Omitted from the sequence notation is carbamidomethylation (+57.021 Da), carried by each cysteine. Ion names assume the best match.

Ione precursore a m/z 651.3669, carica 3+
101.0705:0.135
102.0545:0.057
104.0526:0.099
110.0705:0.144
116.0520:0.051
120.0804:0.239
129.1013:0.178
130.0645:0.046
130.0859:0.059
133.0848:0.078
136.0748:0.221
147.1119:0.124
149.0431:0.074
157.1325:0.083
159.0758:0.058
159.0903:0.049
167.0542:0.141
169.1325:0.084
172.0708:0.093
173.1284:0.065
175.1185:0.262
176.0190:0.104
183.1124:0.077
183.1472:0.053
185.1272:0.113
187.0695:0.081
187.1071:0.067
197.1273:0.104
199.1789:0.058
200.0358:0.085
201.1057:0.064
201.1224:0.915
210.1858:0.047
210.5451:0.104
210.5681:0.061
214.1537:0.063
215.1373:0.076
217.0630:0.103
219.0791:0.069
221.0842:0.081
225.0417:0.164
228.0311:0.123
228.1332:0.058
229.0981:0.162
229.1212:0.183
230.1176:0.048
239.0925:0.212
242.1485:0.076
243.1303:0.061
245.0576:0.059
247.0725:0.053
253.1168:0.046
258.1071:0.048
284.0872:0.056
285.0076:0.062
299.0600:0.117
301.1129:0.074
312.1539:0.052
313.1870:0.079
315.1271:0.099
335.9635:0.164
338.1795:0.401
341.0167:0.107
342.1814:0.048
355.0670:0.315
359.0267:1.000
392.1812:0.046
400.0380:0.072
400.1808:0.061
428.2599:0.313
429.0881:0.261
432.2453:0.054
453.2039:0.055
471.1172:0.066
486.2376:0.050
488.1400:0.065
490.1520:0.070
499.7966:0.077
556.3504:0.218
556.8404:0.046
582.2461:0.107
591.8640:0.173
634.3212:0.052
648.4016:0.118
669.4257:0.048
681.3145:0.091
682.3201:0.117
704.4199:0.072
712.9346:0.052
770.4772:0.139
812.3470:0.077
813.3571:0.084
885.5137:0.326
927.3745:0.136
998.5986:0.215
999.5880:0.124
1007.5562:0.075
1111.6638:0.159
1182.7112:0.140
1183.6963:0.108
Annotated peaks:
m/z 201.1224: a2
m/z 885.5137: y8
m/z 428.2599: y4
m/z 175.1185: y1
m/z 556.3504: y5
m/z 998.5986: y9
m/z 229.1212: b2
m/z 591.8640: y11 2+
m/z 1111.6638: y10
m/z 1182.7112: y11
m/z 770.4772: y7
m/z 101.0705: immonium Q
m/z 648.4016: y12 2+
m/z 315.1271: internal-GEQ
m/z 313.1870: internal-QLA
m/z 499.7966: y9 2+
m/z 301.1129: internal-NGE
m/z 400.1808: b4
m/z 102.0545: immonium E
Candidate peptides:
1. DLNGEQLALIDTIKPGVR (prob. 99%)
Mods: none; Formula: C85H146N24O28; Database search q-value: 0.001; Measured neutral mass: 1951.079 Da

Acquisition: Digestion was done with trypsin. Spectra were acquired on Q Exactive HF-X.